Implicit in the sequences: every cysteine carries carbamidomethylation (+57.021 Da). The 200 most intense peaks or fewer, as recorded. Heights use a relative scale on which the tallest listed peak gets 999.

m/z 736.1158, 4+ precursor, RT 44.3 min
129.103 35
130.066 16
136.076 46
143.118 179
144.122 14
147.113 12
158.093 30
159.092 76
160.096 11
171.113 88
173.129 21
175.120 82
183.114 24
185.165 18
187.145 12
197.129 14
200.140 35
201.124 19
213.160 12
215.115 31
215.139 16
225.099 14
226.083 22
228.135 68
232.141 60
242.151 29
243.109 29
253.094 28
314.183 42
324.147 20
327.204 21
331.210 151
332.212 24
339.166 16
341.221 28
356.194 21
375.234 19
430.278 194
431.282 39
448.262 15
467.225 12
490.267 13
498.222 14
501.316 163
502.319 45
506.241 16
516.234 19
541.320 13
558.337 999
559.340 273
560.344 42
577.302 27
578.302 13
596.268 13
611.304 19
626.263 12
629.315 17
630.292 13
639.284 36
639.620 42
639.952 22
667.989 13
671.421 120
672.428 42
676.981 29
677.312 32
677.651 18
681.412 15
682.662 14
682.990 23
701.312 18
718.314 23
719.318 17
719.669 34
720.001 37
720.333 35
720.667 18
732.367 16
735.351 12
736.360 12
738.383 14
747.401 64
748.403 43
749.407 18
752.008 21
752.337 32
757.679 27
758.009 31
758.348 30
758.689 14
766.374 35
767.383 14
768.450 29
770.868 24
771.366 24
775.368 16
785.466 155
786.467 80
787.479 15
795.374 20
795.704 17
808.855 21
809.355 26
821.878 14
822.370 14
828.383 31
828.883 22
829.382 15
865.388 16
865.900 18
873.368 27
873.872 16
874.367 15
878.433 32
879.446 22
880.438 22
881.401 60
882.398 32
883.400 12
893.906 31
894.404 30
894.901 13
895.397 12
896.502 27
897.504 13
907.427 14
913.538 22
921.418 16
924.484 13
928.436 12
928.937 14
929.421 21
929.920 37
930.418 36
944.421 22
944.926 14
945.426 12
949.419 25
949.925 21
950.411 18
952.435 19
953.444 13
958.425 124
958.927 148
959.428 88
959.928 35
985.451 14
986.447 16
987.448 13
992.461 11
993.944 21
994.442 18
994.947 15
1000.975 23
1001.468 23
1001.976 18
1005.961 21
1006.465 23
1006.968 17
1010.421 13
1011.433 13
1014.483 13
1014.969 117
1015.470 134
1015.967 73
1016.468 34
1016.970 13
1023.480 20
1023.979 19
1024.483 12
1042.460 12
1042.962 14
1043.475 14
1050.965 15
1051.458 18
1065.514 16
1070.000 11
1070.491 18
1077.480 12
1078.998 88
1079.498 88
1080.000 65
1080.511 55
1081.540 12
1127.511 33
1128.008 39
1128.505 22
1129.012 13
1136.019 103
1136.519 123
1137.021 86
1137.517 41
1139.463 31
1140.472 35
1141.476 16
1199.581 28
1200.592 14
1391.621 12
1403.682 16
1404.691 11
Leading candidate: GLEN[+0.9840]TLHDAKHWHDMELQNLGAVVGR
Match confidence: good, 95%
Theoretical neutral mass: 2940.4301 Da | Precursor error: +1.4 ppm | Intensity explained: 77% | Backbone bonds with an ion: 20 of 25 | From protein: Phakinin (BFSP2, Q13515) | Location: 344-369 | Species: Homo sapiens | Observed mass: 2940.434 Da | Residues the ladder does not order: G1-L2, E3-T5, K10-W12
Identified fragments: {"143.118": "a2", "144.122": "a2 13C", "158.093": "y1-NH3", "159.092": "imm. W", "160.096": "imm. W 13C", "171.113": "b2", "175.120": "y1", "187.145": "int(TL-CO)", "197.129": "int(TL-H2O)", "200.140": "int(AK)", "215.115": "y2-NH3", "215.139": "int(TL)", "225.099": "int(HD-CO)", "228.135": "int(NL)", "232.141": "y2", "242.151": "int(LQ)", "243.109": "int(QN)", "253.094": "int(HD)", "314.183": "y3-NH3", "324.147": "int(HW)", "327.204": "int(GAVV)", "331.210": "y3", "332.212": "y3 13C", "341.221": "int(LGAV)", "356.194": "int(LQN)", "430.278": "y4", "431.282": "y4 13C", "467.225": "int(N[+0.9840]TLH)", "498.222": "b5-H2O", "501.316": "y5", "502.319": "y5 13C", "516.234": "b5", "558.337": "y6", "559.340": "y6 13C", "560.344": "y6 13C2", "596.268": "b15+++", "611.304": "b6-H2O", "629.315": "b6", "639.284": "b16+++", "639.620": "b16+++ 13C", "639.952": "b16+++ 13C2", "671.421": "y7", "672.428": "y7 13C", "676.981": "b17+++", "677.312": "b17+++ 13C", "677.651": "b17+++ 13C2", "719.669": "b18+++", "720.001": "b18+++ 13C", "720.333": "b18+++ 13C2", "720.667": "b18+++ 13C3", "738.383": "a7", "757.679": "b19+++", "758.009": "b19+++ 13C", "758.348": "b19+++ 13C2", "758.689": "b19+++ 13C3", "766.374": "b7", "767.383": "b7 13C", "770.868": "b13++", "771.366": "b13++ 13C", "785.466": "y8", "786.467": "y8 13C", "795.374": "b20+++", "795.704": "b20+++ 13C", "828.383": "b14++", "828.883": "b14++ 13C", "829.382": "b14++ 13C2", "881.401": "b8", "882.398": "b8 13C", "883.400": "b8 13C2", "893.906": "b15++", "894.404": "b15++ 13C", "894.901": "b15++ 13C2", "895.397": "b15++ 13C3", "896.502": "y9-NH3", "897.504": "y9-NH3 13C", "949.419": "b16-H2O++", "949.925": "b16-H2O++ 13C", "952.435": "b9", "953.444": "b9 13C", "958.425": "b16++", "958.927": "b16++ 13C", "959.428": "b16++ 13C2", "959.928": "b16++ 13C3", "1005.961": "b17-H2O++", "1006.465": "b17-H2O++ 13C", "1006.968": "b17-H2O++ 13C2", "1014.969": "b17++", "1015.470": "b17++ 13C", "1015.967": "b17++ 13C2", "1016.468": "b17++ 13C3", "1070.000": "b18-H2O++", "1070.491": "b18-NH3++", "1078.998": "b18++", "1079.498": "b18++ 13C", "1080.000": "b18++ 13C2", "1127.511": "b19-NH3++", "1128.008": "b19-NH3++ 13C", "1128.505": "b19-NH3++ 13C2", "1129.012": "b19-NH3++ 13C3", "1136.019": "b19++", "1136.519": "b19++ 13C", "1137.021": "b19++ 13C2", "1137.517": "b19++ 13C3", "1199.581": "b11-H2O", "1200.592": "b11-H2O 13C", "1403.682": "b12", "1404.691": "b12 13C"}

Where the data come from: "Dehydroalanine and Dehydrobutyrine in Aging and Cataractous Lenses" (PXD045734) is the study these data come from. Material from Homo sapiens was analysed. The study quantifies dehydroalanine and dehydrobutyrine modifications on human lens proteins as a function of donor age and age-related nuclear cataract. Lenses from donors of different age groups, with or without cataract, were dissected into regions and fractionated by solubility before label-free proteomics. Experimental condition: material: lens fiber cells; extract: urea-insoluble fraction; lens region: outer nucleus. Proteins were cut into peptides with trypsin. Instrument = Q Exactive; fragmentation = HCD.